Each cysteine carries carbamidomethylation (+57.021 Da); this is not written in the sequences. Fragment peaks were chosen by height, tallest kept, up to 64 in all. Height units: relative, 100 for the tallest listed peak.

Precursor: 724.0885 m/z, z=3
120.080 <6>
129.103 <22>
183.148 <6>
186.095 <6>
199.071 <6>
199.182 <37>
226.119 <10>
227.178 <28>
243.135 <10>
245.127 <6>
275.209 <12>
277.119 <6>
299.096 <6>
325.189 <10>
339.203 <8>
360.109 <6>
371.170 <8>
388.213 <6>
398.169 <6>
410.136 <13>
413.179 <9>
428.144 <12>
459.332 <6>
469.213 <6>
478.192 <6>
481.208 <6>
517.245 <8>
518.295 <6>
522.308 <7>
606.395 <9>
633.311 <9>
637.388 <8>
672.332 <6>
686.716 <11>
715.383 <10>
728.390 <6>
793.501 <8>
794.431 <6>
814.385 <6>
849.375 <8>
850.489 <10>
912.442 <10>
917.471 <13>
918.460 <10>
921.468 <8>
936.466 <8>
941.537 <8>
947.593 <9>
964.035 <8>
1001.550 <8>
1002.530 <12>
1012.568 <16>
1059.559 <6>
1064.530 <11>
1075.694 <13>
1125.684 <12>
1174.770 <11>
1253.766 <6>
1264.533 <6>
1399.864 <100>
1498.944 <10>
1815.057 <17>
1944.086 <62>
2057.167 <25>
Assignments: 120.080 -> imm F | 129.103 -> y1-H2O | 199.182 -> a2 | 226.119 -> int. PQ | 227.178 -> b2 | 243.135 -> int. LE | 275.209 -> y2 | 325.189 -> int. VPQ | 459.332 -> y4 | 606.395 -> y5 | 672.332 -> b6 | 793.501 -> y14 2+ | 947.593 -> y8 | 964.035 -> y17-NH3 2+ | 1012.568 -> b18 2+ | 1075.694 -> y9 | 1174.770 -> y10 | 1399.864 -> y12 | 1498.944 -> y13 | 1815.057 -> y16 | 1944.086 -> y17 | 2057.167 -> y18
Best match: ILEDNSVPQVKDIIFAIKK, probability 99%
Modifications: none
Theoretical neutral mass: 2169.2409 Da
Mass error: +1.3 ppm
Bond coverage: 13 of 18
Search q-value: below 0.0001
Source protein: Pyruvate dehydrogenase E1 component subunit beta (PDHB, A0A4X1VHD7)
Order not fixed by the main ion series: D4-N5, P8-Q9, D12-I14, A16-I17

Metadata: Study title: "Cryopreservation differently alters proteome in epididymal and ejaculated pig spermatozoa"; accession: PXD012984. Sample from Sus scrofa domesticus. Experimental condition: material: spermatozoa. Proteins were subjected to digestion with trypsin. The instrument used was TripleTOF 5600.